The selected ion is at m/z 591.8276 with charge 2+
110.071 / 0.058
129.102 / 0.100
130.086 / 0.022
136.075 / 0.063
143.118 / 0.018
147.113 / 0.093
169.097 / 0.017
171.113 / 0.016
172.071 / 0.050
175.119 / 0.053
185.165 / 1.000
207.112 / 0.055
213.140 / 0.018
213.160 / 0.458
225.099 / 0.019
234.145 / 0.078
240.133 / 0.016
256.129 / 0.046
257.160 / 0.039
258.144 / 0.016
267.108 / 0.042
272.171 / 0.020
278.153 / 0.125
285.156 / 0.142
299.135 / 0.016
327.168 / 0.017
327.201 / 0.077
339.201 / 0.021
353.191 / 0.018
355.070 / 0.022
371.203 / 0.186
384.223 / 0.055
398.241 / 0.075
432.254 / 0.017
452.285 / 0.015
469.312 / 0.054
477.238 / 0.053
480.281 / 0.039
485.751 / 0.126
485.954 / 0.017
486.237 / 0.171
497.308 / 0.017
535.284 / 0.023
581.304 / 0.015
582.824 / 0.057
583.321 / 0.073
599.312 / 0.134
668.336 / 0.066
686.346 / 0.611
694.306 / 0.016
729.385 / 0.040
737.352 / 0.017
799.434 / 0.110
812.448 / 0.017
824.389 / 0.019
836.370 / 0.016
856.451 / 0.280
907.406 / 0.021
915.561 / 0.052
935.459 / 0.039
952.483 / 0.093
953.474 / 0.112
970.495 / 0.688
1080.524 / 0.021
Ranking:
1. LVNGLSLDHSK - 0.99
PTMs: none
Calculated mass: 1181.6404 Da
Protein: Amyloid beta precursor protein binding family B member 1 (APBB1, O00213)
Position in protein: 512-522
Taxon: Homo sapiens
Precursor neutral mass: 1181.641 Da
Interpreted peaks: 110.07 (H immonium), 129.10 (y1-H2O), 130.09 (y1-NH3), 143.12 (internal-GL-CO), 147.11 (y1), 171.11 (internal-GL), 172.07 (internal-NG), 185.17 (a2), 213.16 (b2), 225.10 (internal-HS), 234.15 (y2), 240.13 (internal-GLS-H2O), 258.14 (internal-GLS), 285.16 (internal-NGL), 327.20 (b3), 353.19 (y3-H2O), 371.20 (y3), 384.22 (b4), 469.31 (a5), 477.24 (y9-NH3++), 480.28 (b5-NH3), 485.75 (y9++), 497.31 (b5), 535.28 (y10++), 581.30 (y5-H2O), 582.82 (prec-H2O++), 583.32 (prec-H2O++ iso1), 599.31 (y5), 668.34 (y6-H2O), 686.35 (y6), 799.43 (y7), 812.45 (b8), 856.45 (y8), 952.48 (y9-H2O), 953.47 (y9-NH3), 970.50 (y9)

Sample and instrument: Organism(s): Homo sapiens. Peptides were fragmented with HCD.